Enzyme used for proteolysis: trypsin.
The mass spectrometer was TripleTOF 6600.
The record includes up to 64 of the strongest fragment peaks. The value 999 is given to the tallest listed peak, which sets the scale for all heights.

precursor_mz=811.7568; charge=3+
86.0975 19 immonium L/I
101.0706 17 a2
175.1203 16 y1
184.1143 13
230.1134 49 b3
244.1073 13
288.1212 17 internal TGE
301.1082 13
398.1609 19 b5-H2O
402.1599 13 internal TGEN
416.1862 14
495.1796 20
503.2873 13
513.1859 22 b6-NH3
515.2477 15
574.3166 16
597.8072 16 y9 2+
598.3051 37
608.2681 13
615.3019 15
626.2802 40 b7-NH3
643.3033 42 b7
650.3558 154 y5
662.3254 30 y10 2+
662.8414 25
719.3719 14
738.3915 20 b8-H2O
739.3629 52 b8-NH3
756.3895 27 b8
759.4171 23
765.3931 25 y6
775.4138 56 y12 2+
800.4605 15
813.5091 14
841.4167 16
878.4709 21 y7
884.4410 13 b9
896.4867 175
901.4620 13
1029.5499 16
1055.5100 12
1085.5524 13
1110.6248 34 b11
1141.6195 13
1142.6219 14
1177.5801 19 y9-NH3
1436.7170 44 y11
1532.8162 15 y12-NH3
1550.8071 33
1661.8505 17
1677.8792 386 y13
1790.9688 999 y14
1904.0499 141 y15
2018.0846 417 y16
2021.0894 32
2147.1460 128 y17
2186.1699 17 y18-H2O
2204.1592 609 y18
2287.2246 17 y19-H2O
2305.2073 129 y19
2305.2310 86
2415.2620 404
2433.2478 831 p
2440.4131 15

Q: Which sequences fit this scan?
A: GATGENLLQLLEC[Carbamidomethyl]RLDNVVYR, 99%

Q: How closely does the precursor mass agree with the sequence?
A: The calculated m/z equals 811.7567; accordingly, the error equals +0.2 ppm.

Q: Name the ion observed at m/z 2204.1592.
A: At m/z 2204.1592 the ion is y18, which denotes the last 18 residues (GENLLQLLECRLDNVVYR), charge 1+.

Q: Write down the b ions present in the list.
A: b3, b7, b8, b9 and b11.